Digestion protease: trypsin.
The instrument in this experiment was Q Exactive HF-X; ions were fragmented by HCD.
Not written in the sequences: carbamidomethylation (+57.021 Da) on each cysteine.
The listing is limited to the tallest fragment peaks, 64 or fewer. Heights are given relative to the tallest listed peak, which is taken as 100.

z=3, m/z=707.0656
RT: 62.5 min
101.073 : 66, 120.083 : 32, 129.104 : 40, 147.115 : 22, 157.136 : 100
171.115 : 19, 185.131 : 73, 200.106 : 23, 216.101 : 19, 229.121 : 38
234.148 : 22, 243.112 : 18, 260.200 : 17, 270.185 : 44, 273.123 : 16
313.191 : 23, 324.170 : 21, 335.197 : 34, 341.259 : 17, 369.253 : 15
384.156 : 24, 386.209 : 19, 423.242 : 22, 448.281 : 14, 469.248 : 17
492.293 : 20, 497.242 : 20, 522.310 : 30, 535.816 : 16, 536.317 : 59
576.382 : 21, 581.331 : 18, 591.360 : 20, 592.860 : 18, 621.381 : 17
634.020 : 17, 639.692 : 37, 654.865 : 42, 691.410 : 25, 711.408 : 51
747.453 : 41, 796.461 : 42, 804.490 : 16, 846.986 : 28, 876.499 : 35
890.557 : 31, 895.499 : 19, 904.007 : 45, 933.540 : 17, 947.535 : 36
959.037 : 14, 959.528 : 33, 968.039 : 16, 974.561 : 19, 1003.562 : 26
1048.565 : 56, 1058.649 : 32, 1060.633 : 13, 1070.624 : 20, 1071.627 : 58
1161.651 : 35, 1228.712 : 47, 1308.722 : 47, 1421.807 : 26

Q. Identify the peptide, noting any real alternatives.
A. LAQNTGIIFIDEIDKITSK, 90%

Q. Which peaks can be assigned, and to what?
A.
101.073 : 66 [Imm-Q], 120.083 : 32 [Imm-F], 129.104 : 40 [y1-H2O], 147.115 : 22 [y1], 157.136 : 100 [a2]
171.115 : 19 [internal GI], 185.131 : 73 [b2], 200.106 : 23 [internal AQ], 216.101 : 19 [internal NT], 229.121 : 38 [internal ID]
234.148 : 22 [y2], 243.112 : 18 [internal QN], 260.200 : 17 [unknown], 270.185 : 44 [unknown], 273.123 : 16 [internal NTG]
313.191 : 23 [b3], 324.170 : 21 [unknown], 335.197 : 34 [y3], 341.259 : 17 [unknown], 369.253 : 15 [unknown]
384.156 : 24 [unknown], 386.209 : 19 [internal NTGI], 423.242 : 22 [unknown], 448.281 : 14 [y4], 469.248 : 17 [unknown]
492.293 : 20 [unknown], 497.242 : 20 [unknown], 522.310 : 30 [unknown], 535.816 : 16 [unknown], 536.317 : 59 [unknown]
576.382 : 21 [y5], 581.331 : 18 [y10 2+], 591.360 : 20 [unknown], 592.860 : 18 [unknown], 621.381 : 17 [unknown]
634.020 : 17 [unknown], 639.692 : 37 [unknown], 654.865 : 42 [y11 2+], 691.410 : 25 [y6], 711.408 : 51 [y12 2+]
747.453 : 41 [unknown], 796.461 : 42 [y14 2+], 804.490 : 16 [y7], 846.986 : 28 [y15 2+], 876.499 : 35 [unknown]
890.557 : 31 [unknown], 895.499 : 19 [y16-NH3 2+], 904.007 : 45 [y16 2+], 933.540 : 17 [y8], 947.535 : 36 [unknown]
959.037 : 14 [y17-H2O 2+], 959.528 : 33 [y17-NH3 2+], 968.039 : 16 [y17 2+], 974.561 : 19 [unknown], 1003.562 : 26 [y18 2+]
1048.565 : 56 [y9], 1058.649 : 32 [unknown], 1060.633 : 13 [unknown], 1070.624 : 20 [unknown], 1071.627 : 58 [b10]
1161.651 : 35 [y10], 1228.712 : 47 [unknown], 1308.722 : 47 [y11], 1421.807 : 26 [y12]